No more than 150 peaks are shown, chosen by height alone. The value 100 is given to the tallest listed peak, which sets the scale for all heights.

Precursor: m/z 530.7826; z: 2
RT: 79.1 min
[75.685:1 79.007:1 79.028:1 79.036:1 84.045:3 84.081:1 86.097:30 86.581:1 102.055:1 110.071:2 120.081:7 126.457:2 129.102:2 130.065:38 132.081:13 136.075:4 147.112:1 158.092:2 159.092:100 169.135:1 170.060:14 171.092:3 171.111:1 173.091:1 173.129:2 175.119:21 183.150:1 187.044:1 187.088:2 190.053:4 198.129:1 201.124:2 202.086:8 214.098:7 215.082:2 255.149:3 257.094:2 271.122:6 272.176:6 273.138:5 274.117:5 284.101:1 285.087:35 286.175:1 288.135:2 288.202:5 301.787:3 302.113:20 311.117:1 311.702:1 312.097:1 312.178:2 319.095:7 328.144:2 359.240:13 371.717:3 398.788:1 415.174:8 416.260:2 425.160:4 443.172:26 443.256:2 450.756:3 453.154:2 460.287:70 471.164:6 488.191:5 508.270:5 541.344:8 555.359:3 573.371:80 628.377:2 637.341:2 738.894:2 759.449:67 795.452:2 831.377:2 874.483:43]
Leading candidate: WDWLTALR
Confidence in the match: 99%
Runners-up: -
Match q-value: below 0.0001
Protein match: Gluconokinase (SMACR_04359, A0A8S8ZY25)
Position in protein: 111-118
Species: Sordaria macrospora
Observed mass: 1059.551 Da
Order not shown by the fragments: none
Explained peaks: 86.10 imm. L/I, 158.09 y(1)-NH3, 159.09 imm. W, 173.09 internal TA, 175.12 y(1), 274.12 a(2), 284.10 b(2)-H2O, 286.18 internal LTA, 288.20 y(2), 302.11 b(2), 359.24 y(3), 371.72 y(6)-NH3++, 443.26 y(4)-NH3, 460.29 y(4), 488.19 b(3), 555.36 y(5)-H2O, 573.37 y(5), 759.45 y(6), 874.48 y(7)

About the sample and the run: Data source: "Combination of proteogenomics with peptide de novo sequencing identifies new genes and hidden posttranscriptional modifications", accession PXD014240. Biological source: Sordaria macrospora. The sample: strain: R19027 (wild type); genotype: wild type; genome: PRJNA391581; material: mycelium; time: 7 days; medium: BMM liquid medium; method: trypsin digestion, pH 8. The proteins underwent trypsin digestion.